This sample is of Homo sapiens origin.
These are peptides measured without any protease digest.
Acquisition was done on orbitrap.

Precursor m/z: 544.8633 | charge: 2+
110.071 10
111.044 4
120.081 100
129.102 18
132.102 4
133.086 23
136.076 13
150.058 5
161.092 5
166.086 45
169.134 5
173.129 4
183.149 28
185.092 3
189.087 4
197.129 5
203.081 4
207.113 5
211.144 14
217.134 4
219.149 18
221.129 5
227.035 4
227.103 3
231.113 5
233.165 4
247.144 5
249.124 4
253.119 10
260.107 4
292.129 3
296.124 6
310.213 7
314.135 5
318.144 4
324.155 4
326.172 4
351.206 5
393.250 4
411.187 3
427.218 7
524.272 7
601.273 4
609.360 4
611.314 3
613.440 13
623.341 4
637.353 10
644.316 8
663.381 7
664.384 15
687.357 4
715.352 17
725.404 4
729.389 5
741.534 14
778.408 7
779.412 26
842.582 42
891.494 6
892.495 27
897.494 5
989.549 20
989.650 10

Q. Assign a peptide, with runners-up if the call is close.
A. VFTKIRLVL
Match probability: 99%

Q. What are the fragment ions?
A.
120.081	immonium F
842.582	y7
219.149	a2
741.534	y6
613.440	y5
989.650	y8
247.144	b2
132.102	y1
Probably mixed in: VPLDERIVF, 2+, precursor 544.31. Ions: y1 166.086, b2 197.129, b3 310.213, y5 663.381, y6 778.408, y7 891.494